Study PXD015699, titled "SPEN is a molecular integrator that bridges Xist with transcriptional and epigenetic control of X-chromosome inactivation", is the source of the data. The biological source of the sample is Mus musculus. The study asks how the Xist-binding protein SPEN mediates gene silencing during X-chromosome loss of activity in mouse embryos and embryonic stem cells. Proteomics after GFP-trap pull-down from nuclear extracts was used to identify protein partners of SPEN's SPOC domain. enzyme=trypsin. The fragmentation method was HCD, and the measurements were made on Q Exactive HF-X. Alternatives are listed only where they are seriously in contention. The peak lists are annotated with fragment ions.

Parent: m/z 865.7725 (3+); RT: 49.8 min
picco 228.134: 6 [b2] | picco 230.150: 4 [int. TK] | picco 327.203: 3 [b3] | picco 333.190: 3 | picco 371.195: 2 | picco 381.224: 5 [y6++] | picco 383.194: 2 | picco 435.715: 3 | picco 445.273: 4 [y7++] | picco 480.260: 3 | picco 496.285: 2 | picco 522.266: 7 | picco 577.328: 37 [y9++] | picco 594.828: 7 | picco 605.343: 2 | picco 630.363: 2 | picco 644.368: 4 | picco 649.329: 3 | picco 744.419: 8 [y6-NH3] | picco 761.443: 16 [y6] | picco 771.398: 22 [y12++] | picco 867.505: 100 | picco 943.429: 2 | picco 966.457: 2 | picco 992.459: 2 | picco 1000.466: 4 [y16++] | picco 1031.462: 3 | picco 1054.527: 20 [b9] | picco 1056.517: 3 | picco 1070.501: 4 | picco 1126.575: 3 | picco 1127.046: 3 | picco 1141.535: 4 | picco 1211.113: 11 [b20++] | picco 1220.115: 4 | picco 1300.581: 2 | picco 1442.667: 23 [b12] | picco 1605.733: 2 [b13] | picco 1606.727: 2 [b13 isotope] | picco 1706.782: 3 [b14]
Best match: LNVIRNDNDSWDYTKPYLGRR
Reliability: 0.99
Alternative assignments: none close
Formula: C114H175N35O35
Explained intensity: 50%
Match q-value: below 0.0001
Protein: Heterogeneous nuclear ribonucleoprotein L-like (Hnrnpll, Q921F4)
Measured neutral mass: 2594.296 Da
Stretches of unproven order: L1-N2, I4-R5, N6-D9, S10-D12, P16-R20